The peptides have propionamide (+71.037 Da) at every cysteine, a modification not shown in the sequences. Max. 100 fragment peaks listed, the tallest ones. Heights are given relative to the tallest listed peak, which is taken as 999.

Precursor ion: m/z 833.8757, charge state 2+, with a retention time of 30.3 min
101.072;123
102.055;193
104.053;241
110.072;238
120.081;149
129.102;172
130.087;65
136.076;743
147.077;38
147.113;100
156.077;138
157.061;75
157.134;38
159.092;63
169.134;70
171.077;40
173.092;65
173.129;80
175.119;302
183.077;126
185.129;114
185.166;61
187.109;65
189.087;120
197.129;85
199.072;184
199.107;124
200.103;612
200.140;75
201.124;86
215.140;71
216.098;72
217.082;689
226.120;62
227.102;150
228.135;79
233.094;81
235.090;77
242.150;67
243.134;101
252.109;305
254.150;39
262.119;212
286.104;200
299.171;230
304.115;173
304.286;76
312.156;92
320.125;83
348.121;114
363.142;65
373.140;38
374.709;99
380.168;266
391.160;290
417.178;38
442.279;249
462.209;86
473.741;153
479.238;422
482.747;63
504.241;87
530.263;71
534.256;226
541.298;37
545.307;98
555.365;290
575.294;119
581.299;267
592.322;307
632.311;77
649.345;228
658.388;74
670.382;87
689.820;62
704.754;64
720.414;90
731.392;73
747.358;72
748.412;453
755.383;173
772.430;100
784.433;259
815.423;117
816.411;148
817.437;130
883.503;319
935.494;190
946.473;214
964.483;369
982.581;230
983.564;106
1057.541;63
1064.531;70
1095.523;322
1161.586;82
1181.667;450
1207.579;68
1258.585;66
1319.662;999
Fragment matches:
235.090 → y2 +ES
252.109 → b2 +NH
380.168 → b3 +Q
479.238 → b4 +V
592.322 → b5 +I
649.345 → b6 +G
748.412 → b7 +V
374.709 → b7 2+
964.483 → b9 +SE
482.747 → b9 2+
1095.523 → b10 +M
1258.585 → b11 +Y
217.082 → y2-H2O
304.115 → y3-H2O
363.142 → b3-NH3
462.209 → b4-NH3
575.294 → b5-NH3
632.311 → b6-NH3
731.392 → b7-NH3
817.437 → b8-H2O
946.473 → b9-H2O
473.741 → b9-H2O 2+
720.414 → a7
348.121 → int(SEM)
101.072 → imm(Q)
102.055 → imm(E)
104.053 → imm(M)
110.072 → imm(H)
136.076 → imm(Y)
Proposed peptide: NHQVIGVSEMYSSES - almost certain, 99%
Modified residues: none
Chemical formula: C69H107N19O27S
Theoretical neutral mass: 1665.7305 Da
Precursor mass error: +3.8 ppm
Intensity explained: 39%
Bond coverage: 10 of 14
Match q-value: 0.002
Observed mass: 1665.737 Da
Termini: one end was not made by the enzyme
Order taken from the database: N1-H2, S8-E9, E14-S15

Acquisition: Enzyme: trypsin. The instrument was Q Exactive.